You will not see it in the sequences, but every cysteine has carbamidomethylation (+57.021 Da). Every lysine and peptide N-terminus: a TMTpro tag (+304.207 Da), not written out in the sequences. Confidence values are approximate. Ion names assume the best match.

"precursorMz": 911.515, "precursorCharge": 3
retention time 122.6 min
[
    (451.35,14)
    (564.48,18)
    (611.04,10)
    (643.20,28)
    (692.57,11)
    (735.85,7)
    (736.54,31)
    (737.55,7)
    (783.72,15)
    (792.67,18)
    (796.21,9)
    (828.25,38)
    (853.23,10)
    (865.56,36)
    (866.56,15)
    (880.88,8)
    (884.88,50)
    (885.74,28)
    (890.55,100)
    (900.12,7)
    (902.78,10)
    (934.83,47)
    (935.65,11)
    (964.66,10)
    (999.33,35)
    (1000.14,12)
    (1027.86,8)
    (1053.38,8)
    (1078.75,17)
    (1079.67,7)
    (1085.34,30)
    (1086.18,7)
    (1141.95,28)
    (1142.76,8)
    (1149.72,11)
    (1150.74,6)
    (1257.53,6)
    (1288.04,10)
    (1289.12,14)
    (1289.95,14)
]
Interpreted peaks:
y1 +K: 451.35
y2 +L: 564.48
y4 +GD: 736.54
y5 +E: 865.56
y6 +V: 964.66
y7 +N: 1078.75
y8 +A: 1149.72
b6++: 643.20
b7++ +V: 692.57
b8++ +S: 735.85
b9++ +L: 792.67
b10++ +A: 828.25
b11++ +N: 884.88
b12++ +V: 934.83
b13++ +E: 999.33
b14++ +G: 1027.86
b15++ +D: 1085.34
b16++ +L: 1141.95
b9-H2O++: 783.72
y4 isotope: 737.55
y5 isotope: 866.56
y7 isotope: 1079.67
y8 isotope: 1150.74
Best match: M[Oxidation]KGEVDVSLANVEGDLK
Estimated confidence: secure, 99%
Modified residues: oxidation on M1
Chemical formula: C100[13C]21H205N23[15N]6O38S
Theoretical neutral mass: 2731.5248 Da
Explained intensity: 64%
Order not fixed by the main ion series: M1-D6

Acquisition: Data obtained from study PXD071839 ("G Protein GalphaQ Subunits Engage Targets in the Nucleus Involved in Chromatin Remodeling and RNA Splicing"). In terms of species, the sample is from Homo sapiens. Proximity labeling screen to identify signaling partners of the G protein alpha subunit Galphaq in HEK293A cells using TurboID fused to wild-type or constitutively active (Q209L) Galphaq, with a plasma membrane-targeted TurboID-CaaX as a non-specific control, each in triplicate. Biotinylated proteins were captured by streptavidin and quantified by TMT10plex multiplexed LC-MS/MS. Sample conditions: strain: HEK293A; material: cells; extract: streptavidin pulldown of biotinylated proteins; multiplexed conditions: Galphaq(Q209L)-TurboID, Galphaq(wild type)-TurboID, TurboID-CaaX control. Peptides were produced with trypsin as the protease. These are CID spectra acquired on Orbitrap Fusion. MS2 resolution: low (0.5 m/z tolerance).